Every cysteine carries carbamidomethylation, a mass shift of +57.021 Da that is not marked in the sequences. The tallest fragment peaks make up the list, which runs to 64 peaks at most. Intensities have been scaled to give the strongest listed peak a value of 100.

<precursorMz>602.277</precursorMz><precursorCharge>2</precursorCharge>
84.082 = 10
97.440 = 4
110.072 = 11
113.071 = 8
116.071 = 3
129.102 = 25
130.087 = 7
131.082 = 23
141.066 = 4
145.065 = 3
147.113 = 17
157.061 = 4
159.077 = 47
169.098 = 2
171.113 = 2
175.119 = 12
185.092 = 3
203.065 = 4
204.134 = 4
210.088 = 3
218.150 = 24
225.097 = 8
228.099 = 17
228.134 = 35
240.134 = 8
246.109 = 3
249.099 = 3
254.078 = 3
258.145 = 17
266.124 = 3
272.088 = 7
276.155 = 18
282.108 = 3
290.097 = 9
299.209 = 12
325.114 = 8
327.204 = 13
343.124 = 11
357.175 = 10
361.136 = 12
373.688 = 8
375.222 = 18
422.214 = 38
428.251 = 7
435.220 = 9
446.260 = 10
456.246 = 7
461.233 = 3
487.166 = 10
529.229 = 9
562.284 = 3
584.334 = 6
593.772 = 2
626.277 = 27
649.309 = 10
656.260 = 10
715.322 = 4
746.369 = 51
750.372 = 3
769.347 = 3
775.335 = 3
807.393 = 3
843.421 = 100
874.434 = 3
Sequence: ASSDPPSTQDAK
P(correct): 99%
Other contenders: n/a
PTMs: none; Calculated mass: 1202.5415 Da; Matched intensity: 61%; Backbone bonds with an ion: 9 of 11; Protein's organism: Mus musculus; Neutral mass: 1202.539 Da; Order taken from the database: A1-S2, Q9-D10
Interpreted peaks:
ion	m/z
immonium K-NH3	84.08
y(1)-H2O	129.10
y(1)-NH3	130.09
a(2)	131.08
b(2)-H2O	141.07
y(1)	147.11
b(2)	159.08
internal-PS	185.09
internal-SD	203.07
y(2)	218.15
b(3)-H2O	228.10
b(3)	246.11
internal-SSD-H2O	272.09
internal-SSD	290.10
b(4)-H2O	343.12
b(4)	361.14
y(7)++	373.69
y(8)++	422.21
y(4)	461.23
internal-PSTQD	529.23
y(5)	562.28
internal-PPSTQD	626.28
y(6)	649.31
y(7)	746.37
y(8)	843.42

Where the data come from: Species sampled: Mus musculus. Sample conditions: material: whole brain lysate immunoprecipitate; treatment: anti-Gαo IP, GDP; dose: 100 µM nucleotide; extract: gel plug in-gel tryptic digest. Protease: trypsin. The mass spectrometer was Q Exactive Plus.